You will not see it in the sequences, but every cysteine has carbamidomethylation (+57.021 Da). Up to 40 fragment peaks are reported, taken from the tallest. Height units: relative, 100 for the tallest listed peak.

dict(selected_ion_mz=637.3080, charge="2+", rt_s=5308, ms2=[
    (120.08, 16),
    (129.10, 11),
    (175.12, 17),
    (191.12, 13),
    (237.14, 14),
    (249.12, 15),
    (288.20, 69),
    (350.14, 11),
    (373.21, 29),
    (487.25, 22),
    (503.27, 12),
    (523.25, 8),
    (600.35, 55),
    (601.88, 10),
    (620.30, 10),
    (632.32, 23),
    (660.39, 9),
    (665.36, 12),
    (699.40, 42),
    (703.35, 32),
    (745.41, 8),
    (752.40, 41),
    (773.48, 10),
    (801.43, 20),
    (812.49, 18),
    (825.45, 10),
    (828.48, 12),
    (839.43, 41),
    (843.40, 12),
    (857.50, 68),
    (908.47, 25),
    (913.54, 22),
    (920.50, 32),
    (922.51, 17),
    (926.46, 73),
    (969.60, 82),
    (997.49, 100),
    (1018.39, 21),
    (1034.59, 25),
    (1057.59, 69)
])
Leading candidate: EFASSSFELTR [secure]
Modified residues: none | Molecular formula: C56H84N14O20 | Monoisotopic mass: 1272.5986 Da | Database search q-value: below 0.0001 | Precursor neutral mass: 1272.601 Da | Residues the ladder does not order: E1-F2, F7-T10
Peaks accounted for:
  997.49 y9
  926.46 y8
  839.43 y7
  752.40 y6
  175.12 y1
  120.08 Imm-F
  249.12 a2
  665.36 y5

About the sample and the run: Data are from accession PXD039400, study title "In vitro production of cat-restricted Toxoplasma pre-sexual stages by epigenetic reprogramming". Organisms in this study: Homo sapiens and Toxoplasma gondii RH. Sample details: strain: RH AP2XII-1 mAID / AP2XI-2 mAID; material: infected human foreskin fibroblast cells; genotype: AP2XII-1 and AP2XI-2 conditional double knockdown (auxin-inducible degron); treatment: indole-3-acetic acid (AP2 depletion); time: 48 h; medium: DMEM with 10% fetal bovine serum. Proteins were cut into peptides with trypsin. MS instrument: Q Exactive HF.